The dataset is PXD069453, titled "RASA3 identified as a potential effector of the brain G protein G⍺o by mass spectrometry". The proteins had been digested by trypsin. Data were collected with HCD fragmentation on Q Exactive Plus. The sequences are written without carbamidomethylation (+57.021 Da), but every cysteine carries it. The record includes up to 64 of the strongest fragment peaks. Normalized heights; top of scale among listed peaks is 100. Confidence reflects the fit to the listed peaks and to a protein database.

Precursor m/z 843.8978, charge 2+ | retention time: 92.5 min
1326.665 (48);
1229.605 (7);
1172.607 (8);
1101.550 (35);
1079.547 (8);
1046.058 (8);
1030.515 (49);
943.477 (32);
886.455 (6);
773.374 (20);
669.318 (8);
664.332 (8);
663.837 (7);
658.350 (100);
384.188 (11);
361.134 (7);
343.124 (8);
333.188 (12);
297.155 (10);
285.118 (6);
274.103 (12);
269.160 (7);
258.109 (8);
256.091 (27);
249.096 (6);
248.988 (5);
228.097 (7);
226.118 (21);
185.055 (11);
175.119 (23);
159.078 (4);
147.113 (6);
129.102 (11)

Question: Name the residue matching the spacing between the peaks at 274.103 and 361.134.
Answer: The spacing of 87.031 matches serine (S), whose residue mass is 87.032.

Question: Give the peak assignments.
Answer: 175.119 = y1, 333.188 = y3, 658.350 = y6, 773.374 = y7, 886.455 = y8, 943.477 = y9, 1030.515 = y10, 1101.550 = y11, 1229.605 = y13, 1326.665 = y14, 663.837 = y14(2+), 274.103 = b3, 361.134 = b4, 185.055 = b2-18, 256.091 = b3-18, 343.124 = b4-18, 226.118 = internal PGA, 297.155 = internal PGAA, 384.188 = internal PGAAS, 664.332 = y14(2+)+i

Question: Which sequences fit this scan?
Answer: {"DSASPGAASGLDPLDSAR": 0.99}

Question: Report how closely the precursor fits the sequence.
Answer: Theoretical m/z 843.9001; mass error -2.7 ppm.

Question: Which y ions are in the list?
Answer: y1, y3, y6, y7, y8, y9, y10, y11, y13 and y14.

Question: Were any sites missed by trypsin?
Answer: Missed sites: 0.

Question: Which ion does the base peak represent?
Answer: What appears at m/z 658.350 is y6, namely the last 6 residues (PLDSAR), charge 1+.